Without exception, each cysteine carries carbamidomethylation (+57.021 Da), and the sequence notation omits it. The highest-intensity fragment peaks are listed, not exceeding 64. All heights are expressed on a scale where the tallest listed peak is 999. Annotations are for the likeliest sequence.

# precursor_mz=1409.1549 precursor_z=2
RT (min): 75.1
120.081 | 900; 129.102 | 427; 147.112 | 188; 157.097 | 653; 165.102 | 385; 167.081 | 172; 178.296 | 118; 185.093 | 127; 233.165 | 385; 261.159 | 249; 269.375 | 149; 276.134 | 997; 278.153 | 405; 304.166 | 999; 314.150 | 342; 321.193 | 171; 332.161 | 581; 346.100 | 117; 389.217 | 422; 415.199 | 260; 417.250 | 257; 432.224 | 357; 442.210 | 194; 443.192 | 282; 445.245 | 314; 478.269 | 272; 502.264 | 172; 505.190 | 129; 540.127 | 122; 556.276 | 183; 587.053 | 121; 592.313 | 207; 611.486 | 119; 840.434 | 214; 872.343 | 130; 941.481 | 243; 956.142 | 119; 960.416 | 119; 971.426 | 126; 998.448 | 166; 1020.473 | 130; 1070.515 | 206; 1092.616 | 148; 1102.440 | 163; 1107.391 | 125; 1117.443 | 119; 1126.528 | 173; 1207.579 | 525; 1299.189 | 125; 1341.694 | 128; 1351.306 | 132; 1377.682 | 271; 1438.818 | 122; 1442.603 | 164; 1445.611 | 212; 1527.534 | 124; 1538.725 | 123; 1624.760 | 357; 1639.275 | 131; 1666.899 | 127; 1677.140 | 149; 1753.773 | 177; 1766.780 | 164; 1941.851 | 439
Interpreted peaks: 120.081 immonium F, 129.102 a1, 147.112 y1, 157.097 b1, 167.081 int PS-H2O, 185.093 int PS, 233.165 int FL-CO, 261.159 int FL, 276.134 int FQ, 278.153 y2, 304.166 b2, 314.150 int PSF-H2O, 332.161 int PSF, 415.199 b3-NH3, 432.224 b3, 445.245 int PSFL, 478.269 y4, 502.264 int PSFLG, 592.313 y5, 840.434 y7, 941.481 y8, 971.426 y17++, 1070.515 y9, 1207.579 y10, 1377.682 y12, 1624.760 y14, 1753.773 y15, 1941.851 y17
Proposed peptide: [Carbamyl]-LFQPSFLGMESCGIHETTFNSIMK
Posterior probability: 0.99
Mods: carbamylation on the N-terminus
Chemical formula: C124H189N31O38S3
Calculated mass: 2816.2972 Da
Precursor mass error: -0.7 ppm
Backbone bonds with an ion: 15 of 23
Observed mass: 2816.295 Da
Order taken from the database: P4-L7, G8-M9, S11-C12, G13-I14, T18-F19, S21-I22

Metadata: In terms of species, the sample is from Homo sapiens. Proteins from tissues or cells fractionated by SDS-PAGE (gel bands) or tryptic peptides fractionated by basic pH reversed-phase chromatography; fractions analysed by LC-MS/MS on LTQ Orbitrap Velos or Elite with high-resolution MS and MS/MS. Sample details: clinical group: histologically normal; time: adult; material: CD4+ T cells; extract: basic reversed-phase peptide fractionation; method: basic reversed-phase fractionation, LTQ Orbitrap Elite; fraction: 02. Fragmented by HCD.